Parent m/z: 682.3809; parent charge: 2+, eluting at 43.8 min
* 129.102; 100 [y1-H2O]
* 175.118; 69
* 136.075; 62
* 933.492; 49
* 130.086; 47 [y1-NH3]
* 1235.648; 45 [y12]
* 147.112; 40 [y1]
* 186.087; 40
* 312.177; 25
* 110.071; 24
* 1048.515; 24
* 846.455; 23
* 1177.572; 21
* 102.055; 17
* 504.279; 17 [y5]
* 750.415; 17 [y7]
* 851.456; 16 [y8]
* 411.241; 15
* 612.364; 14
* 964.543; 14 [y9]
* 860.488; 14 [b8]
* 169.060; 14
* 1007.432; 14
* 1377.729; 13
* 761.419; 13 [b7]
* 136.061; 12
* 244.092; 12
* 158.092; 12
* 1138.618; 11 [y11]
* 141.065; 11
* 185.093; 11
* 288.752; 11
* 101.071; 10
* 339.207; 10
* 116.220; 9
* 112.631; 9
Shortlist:
1. KPSSLTFVGNSVK - secure, 99%
Modified residues: none
Calculated monoisotopic mass: 1362.7507 Da
Error: -2.5 ppm
Intensity explained: 39%
Bond coverage: 8 of 12
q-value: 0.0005
Protein: Uncharacterized protein (MEDL_9350, A0A8S3QI23)
Location: 277-289
Taxon: Mytilus edulis
Measured neutral mass: 1362.747 Da

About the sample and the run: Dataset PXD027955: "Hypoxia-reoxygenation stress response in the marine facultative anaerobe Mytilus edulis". The sample is from Mytilus edulis. Conditions of this sample: material: digestive gland mitochondria; extract: phosphoprotein enrichment; treatment: normoxic control. The digestion used trypsin. Recorded on Q Exactive.